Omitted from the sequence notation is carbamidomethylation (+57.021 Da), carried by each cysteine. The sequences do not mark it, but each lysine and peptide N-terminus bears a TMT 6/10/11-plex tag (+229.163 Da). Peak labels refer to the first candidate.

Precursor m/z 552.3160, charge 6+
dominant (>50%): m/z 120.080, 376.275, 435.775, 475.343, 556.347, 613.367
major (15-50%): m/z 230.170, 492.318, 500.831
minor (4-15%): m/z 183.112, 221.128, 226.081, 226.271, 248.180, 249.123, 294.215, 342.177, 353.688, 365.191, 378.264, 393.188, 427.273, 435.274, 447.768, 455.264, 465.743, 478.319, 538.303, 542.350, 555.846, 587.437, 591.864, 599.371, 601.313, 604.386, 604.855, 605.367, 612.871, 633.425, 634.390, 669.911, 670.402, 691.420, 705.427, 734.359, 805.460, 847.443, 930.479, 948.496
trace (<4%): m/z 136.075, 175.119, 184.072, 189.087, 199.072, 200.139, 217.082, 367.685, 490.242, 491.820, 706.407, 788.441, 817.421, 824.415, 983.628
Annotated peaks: immonium F 120.080 | internal SE-CO 189.087 | internal SE-H2O 199.072 | internal SE 217.082 | internal TF-CO 221.128 | tag ion 230.170 | internal TF 249.123 | b1++ 294.215 | y1+ 376.275 | b3++ 378.264 | internal PGTH 393.188 | b4++ 435.775 | internal PPFI 455.264 | y2+ 475.343 | internal PGTHP 490.242 | b5++ 492.318 | b6++ 556.347 | y3+ 604.386 | b7-NH3++ 604.855 | b7++ 613.367 | b8++ 669.911 | y4+ 691.420 | b9++ 705.427 | y5-NH3+ 788.441 | y5+ 805.460 | b5+ 983.628
Ranked matches: {"KPADLQNLAPGTHPPFITFNSEVK": "99%"}
Modifications: only the fixed ones; Elemental formula: C144[13C]12H245N34[15N]3O41; Calculated mass: 3307.8537 Da; Mass error: -0.4 ppm; Bond coverage: 13 of 23; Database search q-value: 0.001; From protein: Chloride intracellular channel protein 4 (CLIC4, Q9Y696); Taxon: Homo sapiens; Residues the ladder does not order: P2-A3, P10-F19

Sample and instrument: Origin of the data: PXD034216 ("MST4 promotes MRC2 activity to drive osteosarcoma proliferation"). The biological source of the sample is Homo sapiens. Recorded for this sample: strain: SaOS-2; material: osteosarcoma cells; tmt mix: MST4 overexpression and empty vector control, three replicates each. Peptides were produced with trypsin as the protease. Note that the data were acquired on Orbitrap Fusion with HCD fragmentation.